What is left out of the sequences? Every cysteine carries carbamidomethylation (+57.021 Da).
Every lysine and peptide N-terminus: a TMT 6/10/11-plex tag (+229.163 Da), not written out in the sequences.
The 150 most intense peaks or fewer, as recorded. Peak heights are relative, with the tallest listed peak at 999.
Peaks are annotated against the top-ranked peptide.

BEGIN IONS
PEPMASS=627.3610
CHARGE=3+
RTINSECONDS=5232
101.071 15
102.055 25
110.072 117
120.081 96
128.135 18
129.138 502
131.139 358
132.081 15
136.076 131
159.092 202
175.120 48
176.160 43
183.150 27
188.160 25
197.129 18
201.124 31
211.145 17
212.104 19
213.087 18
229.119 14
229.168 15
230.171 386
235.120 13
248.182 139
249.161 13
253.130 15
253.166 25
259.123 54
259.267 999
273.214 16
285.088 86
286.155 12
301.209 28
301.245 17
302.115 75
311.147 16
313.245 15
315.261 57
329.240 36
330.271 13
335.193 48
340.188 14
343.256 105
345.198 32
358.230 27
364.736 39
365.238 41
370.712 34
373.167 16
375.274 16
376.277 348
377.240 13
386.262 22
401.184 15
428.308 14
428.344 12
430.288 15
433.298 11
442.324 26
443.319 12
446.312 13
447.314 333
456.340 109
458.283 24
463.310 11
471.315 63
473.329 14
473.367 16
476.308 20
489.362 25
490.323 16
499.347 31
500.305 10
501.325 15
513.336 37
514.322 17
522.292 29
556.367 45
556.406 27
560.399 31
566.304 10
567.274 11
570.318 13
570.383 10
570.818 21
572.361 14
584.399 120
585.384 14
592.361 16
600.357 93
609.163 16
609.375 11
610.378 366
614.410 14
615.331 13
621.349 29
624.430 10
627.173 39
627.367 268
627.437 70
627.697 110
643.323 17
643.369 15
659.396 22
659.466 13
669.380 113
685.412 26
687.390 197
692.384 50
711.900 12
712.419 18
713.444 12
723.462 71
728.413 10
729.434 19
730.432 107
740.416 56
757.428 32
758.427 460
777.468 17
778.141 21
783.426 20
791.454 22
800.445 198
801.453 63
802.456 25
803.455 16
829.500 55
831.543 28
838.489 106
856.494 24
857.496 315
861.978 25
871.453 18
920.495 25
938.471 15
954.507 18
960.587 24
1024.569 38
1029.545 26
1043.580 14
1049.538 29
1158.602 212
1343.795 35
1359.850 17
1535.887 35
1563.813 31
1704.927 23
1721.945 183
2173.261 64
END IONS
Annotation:
y1 175.120
y4 831.543
y5 960.587
y9²⁺ 711.900
y10 1535.887
b1 345.198
b2 458.283
b3 621.349
b4 692.384
b5 791.454
b6 920.495
b7 1049.538
a2 430.288
precursor³⁺ 627.367
imm(E) 102.055
imm(Y) 136.076
imm(W) 159.092
whole tag 230.171
reporter 128.135
reporter 129.138
reporter 131.139
precursor³⁺ M+1 627.697
Proposed peptide: DLYAVEEWLKR
How sure: 90%
Modified residues: only the fixed ones | Chemical formula: C82[13C]8H140N18[15N]2O23 | Precursor error: +0.1 ppm | Matched intensity: 24% | From protein: Transcriptional regulator ManR (manR, O31644) | Neutral mass: 1879.061 Da | Residues whose order the peaks leave open: W8-K10

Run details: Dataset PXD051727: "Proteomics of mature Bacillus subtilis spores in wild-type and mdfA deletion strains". The biological source of the sample is Bacillus subtilis PY79. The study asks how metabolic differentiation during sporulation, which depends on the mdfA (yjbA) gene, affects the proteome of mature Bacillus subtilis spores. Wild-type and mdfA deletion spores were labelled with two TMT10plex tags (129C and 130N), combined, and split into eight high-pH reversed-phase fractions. The sample: strain: PY79; material: mature spores; extract: high pH reversed-phase peptide fraction; fraction: 5. Digest: trypsin. The mass spectrometer used for acquisition was Orbitrap Fusion.